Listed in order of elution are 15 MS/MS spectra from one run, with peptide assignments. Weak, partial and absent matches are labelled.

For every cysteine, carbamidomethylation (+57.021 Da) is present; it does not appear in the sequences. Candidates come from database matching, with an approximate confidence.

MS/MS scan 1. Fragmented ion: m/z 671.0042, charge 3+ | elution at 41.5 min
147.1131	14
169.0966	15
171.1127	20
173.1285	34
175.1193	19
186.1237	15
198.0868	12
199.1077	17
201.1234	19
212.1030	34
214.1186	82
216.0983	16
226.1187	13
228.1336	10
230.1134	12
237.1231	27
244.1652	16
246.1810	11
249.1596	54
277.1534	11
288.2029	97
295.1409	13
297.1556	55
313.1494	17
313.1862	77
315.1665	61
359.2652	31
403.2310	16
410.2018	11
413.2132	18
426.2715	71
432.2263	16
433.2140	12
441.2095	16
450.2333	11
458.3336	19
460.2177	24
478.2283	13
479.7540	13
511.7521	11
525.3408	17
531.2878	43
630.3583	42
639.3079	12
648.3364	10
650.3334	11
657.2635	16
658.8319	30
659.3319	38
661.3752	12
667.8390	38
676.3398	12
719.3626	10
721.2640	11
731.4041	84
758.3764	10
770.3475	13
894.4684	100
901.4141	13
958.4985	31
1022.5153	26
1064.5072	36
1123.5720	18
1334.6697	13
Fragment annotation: 175.1193 y1, 288.2029 y2, 403.2310 y3, 531.2878 y4, 630.3583 y5, 731.4041 y6, 894.4684 y7, 1123.5720 y9, 1334.6697 y11, 667.8390 y11(2+), 214.1186 b2, 315.1665 b3, 478.2283 b4, 658.8319 y11-18(2+), 659.3319 y11-17(2+), 758.3764 y13-17(2+), 297.1556 b3-18, 460.2177 b4-18, 186.1237 a2, 450.2333 a4, 171.1127 PT-28 internal, 173.1285 TV-28 internal, 198.0868 NT-18 internal, 199.1077 PT internal, 201.1234 TV internal, 212.1030 PN internal, 216.0983 NT internal, 228.1336 VQ internal, 230.1134 TQ internal, 295.1409 TPN-18 internal, 313.1494 TPN internal, 410.2018 PTPN internal, 441.2095 PNTQ internal, 639.3079 PTPNTQ internal
Sequence: VNTYPTPNTQYTVQDLR with an M+1 precursor 0.99
Neutral mass: 2009.991 Da (M+1 peak)

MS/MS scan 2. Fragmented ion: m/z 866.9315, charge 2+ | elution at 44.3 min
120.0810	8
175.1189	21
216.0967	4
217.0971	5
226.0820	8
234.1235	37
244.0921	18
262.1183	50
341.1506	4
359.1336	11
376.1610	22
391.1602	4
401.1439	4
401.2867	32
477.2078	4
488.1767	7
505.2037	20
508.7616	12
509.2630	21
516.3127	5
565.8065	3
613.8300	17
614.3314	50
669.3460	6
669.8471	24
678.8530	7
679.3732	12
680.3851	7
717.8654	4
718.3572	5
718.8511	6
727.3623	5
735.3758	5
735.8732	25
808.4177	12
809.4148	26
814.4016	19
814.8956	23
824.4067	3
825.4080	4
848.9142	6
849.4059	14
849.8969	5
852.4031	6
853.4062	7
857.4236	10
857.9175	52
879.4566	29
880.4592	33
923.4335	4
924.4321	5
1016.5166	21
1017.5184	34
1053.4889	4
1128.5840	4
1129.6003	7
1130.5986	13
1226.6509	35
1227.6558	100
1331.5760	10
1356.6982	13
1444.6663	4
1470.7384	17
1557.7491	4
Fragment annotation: 175.1189 y1, 401.2867 y3, 516.3127 y4, 679.3732 y5, 808.4177 y6, 879.4566 y7, 1016.5166 y8, 508.7616 y8(2+), 1129.6003 y9, 1226.6509 y10, 613.8300 y10(2+), 735.3758 y12(2+), 262.1183 b2, 376.1610 b3, 505.2037 b4, 852.4031 b7, 923.4335 b8, 669.3460 y11-18(2+), 359.1336 b3-17, 488.1767 b4-17, 234.1235 a2, 477.2078 a4, 824.4067 a7, 216.0967 NE-28 internal, 226.0820 NE-18 internal, 244.0921 NE internal, 391.1602 FNE internal, 120.0810 imm F, 509.2630 y8(2+) isotope, 614.3314 y10(2+) isotope, 669.8471 y11-18(2+) isotope, 735.8732 y12(2+) isotope, 809.4148 y6 isotope, 825.4080 a7 isotope, 853.4062 b7 isotope, 880.4592 y7 isotope, 924.4321 b8 isotope, 1017.5184 y8 isotope, 1130.5986 y9 isotope, 1227.6558 y10 isotope
Sequence: NFNEPLHAEYDLIR with an M+2 precursor 0.99
Neutral mass: 1731.848 Da (M+2 peak)

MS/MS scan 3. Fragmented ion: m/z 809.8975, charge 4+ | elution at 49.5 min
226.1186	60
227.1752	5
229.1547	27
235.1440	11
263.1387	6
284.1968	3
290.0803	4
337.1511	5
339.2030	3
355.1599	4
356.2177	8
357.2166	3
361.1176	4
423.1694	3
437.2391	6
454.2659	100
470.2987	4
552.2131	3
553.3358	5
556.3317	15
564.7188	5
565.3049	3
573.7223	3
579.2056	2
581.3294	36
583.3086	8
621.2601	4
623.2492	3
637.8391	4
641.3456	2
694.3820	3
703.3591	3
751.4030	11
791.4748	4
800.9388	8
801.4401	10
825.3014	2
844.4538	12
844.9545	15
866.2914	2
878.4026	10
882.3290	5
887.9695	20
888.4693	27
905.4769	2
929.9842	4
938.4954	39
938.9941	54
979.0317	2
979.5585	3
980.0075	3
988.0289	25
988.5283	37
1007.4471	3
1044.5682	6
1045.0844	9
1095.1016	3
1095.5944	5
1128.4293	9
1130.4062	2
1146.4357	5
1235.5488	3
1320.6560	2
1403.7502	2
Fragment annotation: 556.3317 y4, 905.4769 y7, 637.8391 y11(2+), 694.3820 y12(2+), 751.4030 y13(2+), 800.9388 y14(2+), 844.4538 y15(2+), 887.9695 y16(2+), 938.4954 y17(2+), 988.0289 y18(2+), 1044.5682 y19(2+), 1095.1016 y20(2+), 263.1387 b2, 423.1694 b3, 552.2131 b4, 623.2492 b5, 825.3014 b7, 882.3290 b8, 1146.4357 b10, 929.9842 y17-17(2+), 1128.4293 b10-18, 235.1440 a2, 361.1176 CEA internal, 801.4401 y14(2+) isotope, 844.9545 y15(2+) isotope, 888.4693 y16(2+) isotope, 938.9941 y17(2+) isotope, 988.5283 y18(2+) isotope, 1095.5944 y20(2+) isotope
Sequence: YVCEASDGYTIVTSSVNLNVGVPHDQRPR with an M+3 precursor 0.99
Neutral mass: 3235.561 Da (M+3 peak)

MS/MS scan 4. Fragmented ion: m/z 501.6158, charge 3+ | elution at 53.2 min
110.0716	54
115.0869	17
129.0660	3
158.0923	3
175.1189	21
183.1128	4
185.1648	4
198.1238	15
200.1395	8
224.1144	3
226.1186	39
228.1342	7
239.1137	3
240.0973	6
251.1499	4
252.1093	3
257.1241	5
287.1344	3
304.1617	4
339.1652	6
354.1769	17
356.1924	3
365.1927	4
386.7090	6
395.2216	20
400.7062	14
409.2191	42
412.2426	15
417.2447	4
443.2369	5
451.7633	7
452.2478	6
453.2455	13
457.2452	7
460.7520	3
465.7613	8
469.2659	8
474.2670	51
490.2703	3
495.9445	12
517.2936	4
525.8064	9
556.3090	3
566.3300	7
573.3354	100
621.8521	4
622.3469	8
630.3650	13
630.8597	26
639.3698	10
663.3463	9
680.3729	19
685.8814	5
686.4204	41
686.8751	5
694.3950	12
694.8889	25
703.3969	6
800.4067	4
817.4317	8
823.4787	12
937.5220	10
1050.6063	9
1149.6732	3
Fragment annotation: 175.1189 y1, 304.1617 y2, 417.2447 y3, 474.2670 y4, 573.3354 y5, 686.4204 y6, 823.4787 y7, 412.2426 y7(2+), 937.5220 y8, 469.2659 y8(2+), 1050.6063 y9, 525.8064 y9(2+), 1149.6732 y10, 639.3698 y11(2+), 703.3969 y12(2+), 226.1186 b2, 354.1769 b3, 453.2455 b4, 566.3300 b5, 680.3729 b6, 817.4317 b7, 409.2191 b7(2+), 465.7613 b8(2+), 158.0923 y1-17, 287.1344 y2-17, 457.2452 y4-17, 556.3090 y5-17, 460.7520 y8-17(2+), 517.2936 y9-17(2+), 630.3650 y11-18(2+), 630.8597 y11-17(2+), 694.3950 y12-18(2+), 694.8889 y12-17(2+), 663.3463 b6-17, 800.4067 b7-17, 400.7062 b7-17(2+), 198.1238 a2, 495.9445 precursor-17(3+), 200.1395 QV-28 internal, 224.1144 NH-28 internal, 228.1342 QV internal, 251.1499 HL internal, 252.1093 NH internal, 257.1241 QQ internal, 356.1924 QQV internal, 365.1927 LNH internal, 110.0716 imm H
Sequence: PQQVLNHLVGLER 0.90
Neutral mass: 1501.826 Da

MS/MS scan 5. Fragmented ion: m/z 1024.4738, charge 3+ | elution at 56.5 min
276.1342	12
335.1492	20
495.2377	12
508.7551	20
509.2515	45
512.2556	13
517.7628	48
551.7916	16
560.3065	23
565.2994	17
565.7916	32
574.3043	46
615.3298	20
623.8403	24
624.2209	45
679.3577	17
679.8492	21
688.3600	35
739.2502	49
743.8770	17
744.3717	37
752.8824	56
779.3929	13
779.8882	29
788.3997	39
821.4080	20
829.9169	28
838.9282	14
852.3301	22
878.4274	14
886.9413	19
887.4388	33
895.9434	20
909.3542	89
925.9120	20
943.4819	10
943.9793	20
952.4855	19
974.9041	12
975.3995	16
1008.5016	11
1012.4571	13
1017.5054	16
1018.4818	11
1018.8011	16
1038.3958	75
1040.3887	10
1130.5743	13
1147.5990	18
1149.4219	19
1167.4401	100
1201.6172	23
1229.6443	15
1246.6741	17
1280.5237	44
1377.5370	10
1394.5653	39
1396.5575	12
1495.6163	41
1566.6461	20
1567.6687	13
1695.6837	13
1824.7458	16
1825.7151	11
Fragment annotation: 335.1492 y2, 624.2209 y4, 739.2502 y5, 852.3301 y6, 909.3542 y7, 1038.3958 y8, 1167.4401 y9, 1280.5237 y10, 1394.5653 y11, 1495.6163 y12, 1566.6461 y13, 1695.6837 y14, 1824.7458 y15, 276.1342 b2, 517.7628 b9(2+), 1147.5990 b10, 574.3043 b10(2+), 1246.6741 b11, 623.8403 b11(2+), 688.3600 b12(2+), 752.8824 b13(2+), 788.3997 b14(2+), 838.9282 b15(2+), 895.9434 b16(2+), 952.4855 b17(2+), 1149.4219 y9-18, 1377.5370 y11-17, 495.2377 b4-17, 679.3577 b6-17, 508.7551 b9-18(2+), 509.2515 b9-17(2+), 1130.5743 b10-17, 565.2994 b10-18(2+), 565.7916 b10-17(2+), 1229.6443 b11-17, 615.3298 b11-17(2+), 679.8492 b12-17(2+), 743.8770 b13-18(2+), 744.3717 b13-17(2+), 779.3929 b14-18(2+), 779.8882 b14-17(2+), 829.9169 b15-18(2+), 886.9413 b16-18(2+), 887.4388 b16-17(2+), 943.4819 b17-18(2+), 943.9793 b17-17(2+), 1008.5016 b18-17(2+)
Sequence: QFVHIASHNIVEEATNLEEGLDCECR with an M+1 precursor 0.99
Neutral mass: 3070.400 Da (M+1 peak)

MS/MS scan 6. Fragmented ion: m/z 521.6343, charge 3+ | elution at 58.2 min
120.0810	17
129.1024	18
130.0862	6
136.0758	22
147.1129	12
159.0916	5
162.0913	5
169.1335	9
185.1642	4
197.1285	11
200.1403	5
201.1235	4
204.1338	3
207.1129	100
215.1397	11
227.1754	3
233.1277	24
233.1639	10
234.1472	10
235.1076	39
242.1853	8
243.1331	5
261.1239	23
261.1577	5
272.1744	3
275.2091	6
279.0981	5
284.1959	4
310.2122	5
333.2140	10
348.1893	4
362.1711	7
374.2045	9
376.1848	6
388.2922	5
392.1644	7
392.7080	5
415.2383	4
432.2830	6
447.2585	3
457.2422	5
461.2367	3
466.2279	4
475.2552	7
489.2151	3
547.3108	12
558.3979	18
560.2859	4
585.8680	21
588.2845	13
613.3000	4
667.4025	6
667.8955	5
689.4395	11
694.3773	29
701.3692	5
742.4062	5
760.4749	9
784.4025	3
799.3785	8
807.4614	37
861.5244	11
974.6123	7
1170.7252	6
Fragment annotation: 147.1129 y1, 275.2091 y2, 388.2922 y3, 558.3979 y5, 689.4395 y6, 760.4749 y7, 861.5244 y8, 974.6123 y9, 1170.7252 y11, 585.8680 y11(2+), 667.4025 y12(2+), 392.1644 b3, 489.2151 b4, 588.2845 b5, 701.3692 b6, 129.1024 y1-18, 130.0862 y1-17, 784.4025 b7-18, 284.1959 GIL internal, 310.2122 PVI internal, 415.2383 MGIL internal, 457.2422 PYPV internal, 136.0758 imm Y
Sequence: MPYPVITAMGILKK with an M+1 precursor 0.99
Neutral mass: 1561.881 Da (M+1 peak)

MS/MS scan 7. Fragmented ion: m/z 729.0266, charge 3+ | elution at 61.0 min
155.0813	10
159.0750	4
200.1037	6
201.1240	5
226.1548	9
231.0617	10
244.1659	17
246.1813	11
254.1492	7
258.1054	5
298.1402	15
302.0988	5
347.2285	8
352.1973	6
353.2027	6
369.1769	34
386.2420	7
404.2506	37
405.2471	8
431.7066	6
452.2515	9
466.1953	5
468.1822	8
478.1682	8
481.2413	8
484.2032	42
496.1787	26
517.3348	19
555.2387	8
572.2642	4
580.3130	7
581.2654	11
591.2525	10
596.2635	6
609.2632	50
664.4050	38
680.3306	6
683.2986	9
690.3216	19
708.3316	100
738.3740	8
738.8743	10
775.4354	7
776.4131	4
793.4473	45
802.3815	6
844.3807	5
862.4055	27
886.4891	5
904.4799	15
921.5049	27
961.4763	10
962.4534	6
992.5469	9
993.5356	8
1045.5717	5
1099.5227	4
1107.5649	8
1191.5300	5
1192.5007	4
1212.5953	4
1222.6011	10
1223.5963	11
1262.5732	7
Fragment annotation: 246.1813 y2, 347.2285 y3, 404.2506 y4, 517.3348 y5, 664.4050 y6, 793.4473 y7, 921.5049 y8, 992.5469 y9, 1107.5649 y10, 1222.6011 y11, 738.3740 y14(2+), 496.1787 b4, 609.2632 b5, 708.3316 b6, 862.4055 b8, 431.7066 b8(2+), 961.4763 b9, 481.2413 b9(2+), 1191.5300 b11, 596.2635 b11(2+), 1262.5732 b12, 386.2420 y4-18, 775.4354 y7-18, 776.4131 y7-17, 904.4799 y8-17, 452.2515 y8-18(2+), 478.1682 b4-18, 591.2525 b5-18, 690.3216 b6-18, 468.1822 a4, 581.2654 a5, 155.0813 PG internal, 159.0750 GT internal, 200.1037 AQ internal, 201.1240 TV internal, 231.0617 DD internal, 254.1492 VPG internal, 302.0988 DDA internal, 369.1769 PGVD internal, 484.2032 PGVDD internal, 555.2387 PGVDDA internal, 738.8743 y14(2+) isotope, 1223.5963 y11 isotope
Sequence: EDNHIVPGVDDAQEFLGTVK with an M+2 precursor 0.99
Neutral mass: 2184.058 Da (M+2 peak)

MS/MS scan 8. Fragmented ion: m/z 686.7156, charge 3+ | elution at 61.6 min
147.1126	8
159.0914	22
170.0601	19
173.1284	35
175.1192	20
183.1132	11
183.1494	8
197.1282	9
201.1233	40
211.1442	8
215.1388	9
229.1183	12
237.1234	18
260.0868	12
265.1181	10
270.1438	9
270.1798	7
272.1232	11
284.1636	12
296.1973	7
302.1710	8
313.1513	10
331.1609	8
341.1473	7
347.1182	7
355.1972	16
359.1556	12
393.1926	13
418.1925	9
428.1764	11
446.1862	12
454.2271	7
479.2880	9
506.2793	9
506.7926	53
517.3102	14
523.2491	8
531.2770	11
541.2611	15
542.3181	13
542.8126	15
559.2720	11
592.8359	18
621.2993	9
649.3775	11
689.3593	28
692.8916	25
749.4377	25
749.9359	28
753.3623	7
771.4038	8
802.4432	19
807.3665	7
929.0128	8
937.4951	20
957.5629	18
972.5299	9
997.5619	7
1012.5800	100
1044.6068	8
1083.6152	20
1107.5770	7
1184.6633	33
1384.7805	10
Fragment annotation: 175.1192 y1, 517.3102 y4, 689.3593 y6, 802.4432 y7, 1012.5800 y9, 506.7926 y9(2+), 1083.6152 y10, 1184.6633 y11, 592.8359 y11(2+), 649.3775 y12(2+), 1384.7805 y13, 692.8916 y13(2+), 749.4377 y14(2+), 201.1233 b2, 559.2720 b6, 183.1132 b2-18, 270.1438 b3-18, 541.2611 b6-18, 173.1284 a2, 531.2770 a6, 183.1494 PI-28 internal, 197.1282 IT-18 internal, 211.1442 PI internal, 215.1388 IT internal, 260.0868 SDG internal, 270.1798 GVL internal, 272.1232 DGV internal, 302.1710 SIT internal, 347.1182 SSDG internal, 359.1556 SDGV internal, 749.9359 y14(2+) isotope
Sequence: LSSDGVLSITAPIIGDKVDR with an M+2 precursor 0.99
Neutral mass: 2057.125 Da (M+2 peak)

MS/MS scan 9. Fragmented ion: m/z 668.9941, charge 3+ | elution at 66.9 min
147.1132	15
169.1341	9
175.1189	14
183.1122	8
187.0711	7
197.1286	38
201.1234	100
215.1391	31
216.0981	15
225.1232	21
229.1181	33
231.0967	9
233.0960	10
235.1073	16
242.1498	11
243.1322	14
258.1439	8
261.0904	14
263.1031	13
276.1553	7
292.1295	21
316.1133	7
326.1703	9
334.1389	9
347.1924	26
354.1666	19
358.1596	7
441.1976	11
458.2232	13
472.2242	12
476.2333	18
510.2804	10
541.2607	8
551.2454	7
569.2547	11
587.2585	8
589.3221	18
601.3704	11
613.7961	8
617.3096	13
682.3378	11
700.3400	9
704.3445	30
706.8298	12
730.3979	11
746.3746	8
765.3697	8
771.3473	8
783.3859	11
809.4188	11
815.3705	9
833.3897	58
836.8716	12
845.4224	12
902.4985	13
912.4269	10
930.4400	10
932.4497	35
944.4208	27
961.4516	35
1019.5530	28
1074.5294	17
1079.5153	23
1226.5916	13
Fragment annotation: 147.1132 y1, 276.1553 y2, 347.1924 y3, 476.2333 y4, 589.3221 y5, 704.3445 y6, 833.3897 y7, 961.4516 y8, 1074.5294 y9, 243.1322 b2, 587.2585 b5, 700.3400 b6, 930.4400 b8, 258.1439 y2-18, 458.2232 y4-18, 815.3705 y7-18, 944.4208 y8-17, 472.2242 y8-18(2+), 225.1232 b2-18, 354.1666 b3-18, 441.1976 b4-18, 569.2547 b5-18, 682.3378 b6-18, 783.3859 b7-18, 912.4269 b8-18, 215.1391 a2, 201.1234 DL-28 internal, 216.0981 SQ internal, 229.1181 DL internal, 231.0967 TE internal, 242.1498 QL internal, 358.1596 EDL internal
Sequence: ELESQLTELQEDLEAEK with an M+1 precursor 0.99
Neutral mass: 2003.960 Da (M+1 peak)

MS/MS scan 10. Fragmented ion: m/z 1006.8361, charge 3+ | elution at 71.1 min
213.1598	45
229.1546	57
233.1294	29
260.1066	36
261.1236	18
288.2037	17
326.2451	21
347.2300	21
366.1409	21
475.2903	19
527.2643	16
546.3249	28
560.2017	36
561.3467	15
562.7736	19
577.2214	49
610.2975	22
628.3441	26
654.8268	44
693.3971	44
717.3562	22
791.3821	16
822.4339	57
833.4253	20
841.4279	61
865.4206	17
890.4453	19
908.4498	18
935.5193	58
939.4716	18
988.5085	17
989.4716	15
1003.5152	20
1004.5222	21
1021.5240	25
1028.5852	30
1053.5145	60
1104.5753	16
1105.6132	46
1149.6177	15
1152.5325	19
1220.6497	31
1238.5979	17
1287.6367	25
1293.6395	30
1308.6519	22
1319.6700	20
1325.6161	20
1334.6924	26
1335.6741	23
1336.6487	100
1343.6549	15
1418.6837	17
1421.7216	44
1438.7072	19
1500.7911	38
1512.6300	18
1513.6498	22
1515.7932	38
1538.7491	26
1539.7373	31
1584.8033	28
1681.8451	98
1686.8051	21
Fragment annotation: 347.2300 y3, 475.2903 y4, 546.3249 y5, 693.3971 y6, 822.4339 y7, 935.5193 y8, 1105.6132 y10, 1220.6497 y11, 1334.6924 y12, 1421.7216 y13, 1584.8033 y14, 1681.8451 y15, 841.4279 y15(2+), 1287.6367 y23(2+), 939.4716 b9, 1053.5145 b10, 527.2643 b10(2+), 1336.6487 b12, 717.3562 b13(2+), 1308.6519 a12, 233.1294 PY-28 internal, 260.1066 MQ internal, 261.1236 PY internal
Sequence: AIMQSGTLHNPWPYSNDVALEFAQSIK with an M+1 precursor 0.99
Neutral mass: 3017.486 Da (M+1 peak)

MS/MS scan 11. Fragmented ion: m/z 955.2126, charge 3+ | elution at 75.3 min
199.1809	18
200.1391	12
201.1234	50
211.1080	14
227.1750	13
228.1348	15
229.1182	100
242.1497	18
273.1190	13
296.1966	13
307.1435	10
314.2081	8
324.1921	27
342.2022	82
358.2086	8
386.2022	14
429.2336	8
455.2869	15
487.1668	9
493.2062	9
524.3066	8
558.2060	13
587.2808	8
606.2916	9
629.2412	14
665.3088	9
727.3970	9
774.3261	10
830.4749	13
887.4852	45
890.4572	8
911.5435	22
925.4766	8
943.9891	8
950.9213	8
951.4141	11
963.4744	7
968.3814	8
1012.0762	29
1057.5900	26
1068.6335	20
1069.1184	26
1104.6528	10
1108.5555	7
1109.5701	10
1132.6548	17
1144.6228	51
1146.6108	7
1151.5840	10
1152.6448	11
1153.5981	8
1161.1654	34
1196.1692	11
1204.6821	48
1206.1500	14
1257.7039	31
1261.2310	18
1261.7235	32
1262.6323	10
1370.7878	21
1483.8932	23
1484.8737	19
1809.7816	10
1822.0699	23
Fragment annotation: 830.4749 y7, 887.4852 y8, 1057.5900 y10, 1144.6228 y11, 1257.7039 y12, 1370.7878 y13, 1483.8932 y14, 1822.0699 y17, 911.5435 y17(2+), 1012.0762 y19(2+), 1068.6335 y20(2+), 1132.6548 y22(2+), 1161.1654 y23(2+), 1204.6821 y24(2+), 1261.2310 y25(2+), 229.1182 b2, 342.2022 b3, 455.2869 b4, 727.3970 b8, 358.2086 y6-18(2+), 1152.6448 y23-17(2+), 1196.1692 y24-17(2+), 211.1080 b2-18, 324.1921 b3-18, 524.3066 b5-18, 201.1234 a2, 314.2081 a3, 199.1809 IL-28 internal, 200.1391 IN-28 internal, 227.1750 IL internal, 228.1348 IN internal, 242.1497 QI internal, 273.1190 SGGA internal, 386.2022 AINS internal, 1261.7235 y25(2+) isotope
Sequence: EVILSGGAINSPQILLLSGIGPSEELKK with an M+1 precursor 0.99
Neutral mass: 2862.616 Da (M+1 peak)

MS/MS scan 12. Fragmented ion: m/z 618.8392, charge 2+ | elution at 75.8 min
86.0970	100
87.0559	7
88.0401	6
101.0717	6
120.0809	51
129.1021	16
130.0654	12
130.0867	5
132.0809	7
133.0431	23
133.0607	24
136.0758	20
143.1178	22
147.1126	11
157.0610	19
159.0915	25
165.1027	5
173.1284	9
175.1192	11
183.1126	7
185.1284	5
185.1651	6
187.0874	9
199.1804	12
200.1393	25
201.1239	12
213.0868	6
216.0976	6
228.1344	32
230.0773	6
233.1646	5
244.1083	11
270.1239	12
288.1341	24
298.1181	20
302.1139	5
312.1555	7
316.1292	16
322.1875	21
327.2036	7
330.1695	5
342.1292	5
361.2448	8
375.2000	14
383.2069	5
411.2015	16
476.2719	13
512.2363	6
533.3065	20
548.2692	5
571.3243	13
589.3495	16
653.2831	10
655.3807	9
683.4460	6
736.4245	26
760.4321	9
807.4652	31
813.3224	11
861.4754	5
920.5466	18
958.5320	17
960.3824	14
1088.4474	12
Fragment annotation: 147.1126 y1, 361.2448 y3, 476.2719 y4, 736.4245 y6, 807.4652 y7, 920.5466 y8, 316.1292 b2, 129.1021 y1-18, 130.0867 y1-17, 298.1181 b2-18, 411.2015 b3-18, 288.1341 a2, 185.1284 LA internal, 86.0970 imm L/I, 88.0401 imm D, 120.0809 imm F, 159.0915 imm W
Sequence: EWLAFIDTLK with an M+1 precursor 0.99
Neutral mass: 1235.664 Da (M+1 peak)

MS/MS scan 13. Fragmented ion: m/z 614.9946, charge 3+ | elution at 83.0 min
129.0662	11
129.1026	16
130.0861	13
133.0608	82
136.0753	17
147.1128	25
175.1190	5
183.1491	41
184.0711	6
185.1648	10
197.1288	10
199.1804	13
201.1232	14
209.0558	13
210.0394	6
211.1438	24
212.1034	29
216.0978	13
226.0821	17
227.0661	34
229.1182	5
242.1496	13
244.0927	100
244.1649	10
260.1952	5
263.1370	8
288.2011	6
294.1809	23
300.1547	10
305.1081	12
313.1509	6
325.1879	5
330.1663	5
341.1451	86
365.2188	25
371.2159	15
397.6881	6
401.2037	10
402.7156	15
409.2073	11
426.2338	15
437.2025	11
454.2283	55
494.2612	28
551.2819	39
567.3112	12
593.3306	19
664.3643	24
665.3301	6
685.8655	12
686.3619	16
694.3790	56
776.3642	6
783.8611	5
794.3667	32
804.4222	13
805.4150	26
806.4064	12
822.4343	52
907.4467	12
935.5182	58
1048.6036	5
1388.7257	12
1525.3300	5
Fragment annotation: 147.1128 y1, 294.1809 y2, 365.2188 y3, 494.2612 y4, 593.3306 y5, 694.3790 y6, 822.4343 y7, 935.5182 y8, 1048.6036 y9, 244.0927 b2, 341.1451 b3, 454.2283 b4, 551.2819 b5, 665.3301 b6, 794.3667 b7, 907.4467 b8, 129.1026 y1-18, 130.0861 y1-17, 804.4222 y7-18, 805.4150 y7-17, 402.7156 y7-18(2+), 685.8655 y12-18(2+), 686.3619 y12-17(2+), 226.0821 b2-18, 227.0661 b2-17, 437.2025 b4-17, 776.3642 b7-18, 216.0978 a2, 313.1509 a3, 426.2338 a4, 183.1491 PL-28 internal, 201.1232 TV internal, 211.1438 PL internal, 212.1034 PN internal, 229.1182 VE internal, 242.1496 LQ internal, 300.1547 VEA internal, 325.1879 LPN internal, 330.1663 TVE internal, 401.2037 TVEA internal, 567.3112 PNEIL internal, 664.3643 PLPNEI internal
Sequence: DQPLPNEILQTVEAFK with an M+1 precursor 0.99
Neutral mass: 1841.962 Da (M+1 peak)

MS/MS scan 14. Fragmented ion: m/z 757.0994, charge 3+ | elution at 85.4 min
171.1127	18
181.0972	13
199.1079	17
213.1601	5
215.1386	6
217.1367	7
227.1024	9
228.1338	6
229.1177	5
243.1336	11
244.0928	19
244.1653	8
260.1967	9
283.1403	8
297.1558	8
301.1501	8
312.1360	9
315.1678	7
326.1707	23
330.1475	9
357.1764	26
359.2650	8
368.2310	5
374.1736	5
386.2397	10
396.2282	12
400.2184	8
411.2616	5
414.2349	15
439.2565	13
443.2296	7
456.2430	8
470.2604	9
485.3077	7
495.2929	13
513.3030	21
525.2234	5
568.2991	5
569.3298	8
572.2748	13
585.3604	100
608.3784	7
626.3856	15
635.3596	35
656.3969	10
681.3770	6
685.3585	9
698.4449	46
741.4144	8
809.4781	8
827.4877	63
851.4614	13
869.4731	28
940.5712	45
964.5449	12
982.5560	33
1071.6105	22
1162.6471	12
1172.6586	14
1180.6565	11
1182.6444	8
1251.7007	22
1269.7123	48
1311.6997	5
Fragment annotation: 260.1967 y2, 359.2650 y3, 585.3604 y5, 698.4449 y6, 827.4877 y7, 940.5712 y8, 1071.6105 y9, 1172.6586 y10, 171.1127 b2, 228.1338 b3, 315.1678 b4, 414.2349 b5, 513.3030 b6, 626.3856 b7, 741.4144 b8, 869.4731 b9, 982.5560 b10, 809.4781 y7-18, 297.1558 b4-18, 396.2282 b5-18, 495.2929 b6-18, 608.3784 b7-18, 851.4614 b9-18, 964.5449 b10-18, 386.2397 a5, 485.3077 a6, 199.1079 PE-28 internal, 213.1601 VL internal, 215.1386 LE-28 internal, 227.1024 PE internal, 229.1177 LD internal, 243.1336 LE internal, 244.0928 DQ internal, 301.1501 GGSV internal, 326.1707 PEV internal, 357.1764 LDQ internal, 374.1736 MLE internal, 439.2565 IPEV internal, 456.2430 VLDQ internal, 470.2604 LDQL internal
Sequence: LGGSVVLDQLP[Oxidation]TMLEIPEVIK with an M+2 precursor 0.65 or LGGSVVLDQLPTM[Oxidation]LEIPEVIK with an M+2 precursor 0.20
Neutral mass: 2268.276 Da (M+2 peak)

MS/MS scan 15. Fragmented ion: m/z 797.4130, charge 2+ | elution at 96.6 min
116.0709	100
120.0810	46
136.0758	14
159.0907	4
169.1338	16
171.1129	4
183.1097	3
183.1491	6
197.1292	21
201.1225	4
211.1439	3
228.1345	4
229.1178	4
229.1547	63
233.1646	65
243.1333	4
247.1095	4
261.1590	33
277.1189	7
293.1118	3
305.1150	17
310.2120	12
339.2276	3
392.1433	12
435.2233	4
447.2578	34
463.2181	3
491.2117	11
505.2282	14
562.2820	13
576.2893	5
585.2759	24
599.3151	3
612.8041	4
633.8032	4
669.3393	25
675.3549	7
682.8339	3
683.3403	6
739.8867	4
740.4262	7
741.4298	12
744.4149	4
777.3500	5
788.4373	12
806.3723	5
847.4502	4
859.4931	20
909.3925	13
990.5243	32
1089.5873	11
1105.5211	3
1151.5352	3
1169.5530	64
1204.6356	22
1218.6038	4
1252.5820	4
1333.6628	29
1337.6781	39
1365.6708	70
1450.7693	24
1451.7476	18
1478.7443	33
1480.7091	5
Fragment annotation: 116.0709 y1, 229.1547 y2, 562.2820 y5, 788.4373 y7, 859.4931 y8, 990.5243 y9, 1089.5873 y10, 1204.6356 y11, 1333.6628 y12, 1480.7091 y13, 261.1590 b2, 505.2282 b4, 806.3723 b7, 1169.5530 b10, 1365.6708 b12, 1478.7443 b13, 211.1439 y2-18, 310.2120 y3-18, 1151.5352 b10-18, 233.1646 a2, 1337.6781 a12, 169.1338 PV-28 internal, 197.1292 PV internal, 277.1189 FE internal, 392.1433 FED internal, 435.2233 AILD[Cation:Na] internal, 491.2117 FEDV internal, 120.0810 imm F
Sequence: IFEDVMAILDPVLP with a sodium ion in place of a proton (+21.982 Da); the site is not settled 0.90
Neutral mass: 1592.811 Da

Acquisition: Origin (species): Psylliodes chrysocephalus. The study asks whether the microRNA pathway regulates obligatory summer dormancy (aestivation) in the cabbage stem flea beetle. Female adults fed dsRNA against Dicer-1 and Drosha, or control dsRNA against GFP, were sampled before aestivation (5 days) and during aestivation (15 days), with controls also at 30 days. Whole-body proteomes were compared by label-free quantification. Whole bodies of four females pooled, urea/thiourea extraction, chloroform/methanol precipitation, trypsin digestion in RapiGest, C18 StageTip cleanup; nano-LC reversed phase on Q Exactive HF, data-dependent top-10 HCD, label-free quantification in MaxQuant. The sample: material: whole body, adult females (pool of 4). The proteins were cleaved with trypsin. MS2 fragmentation method: HCD.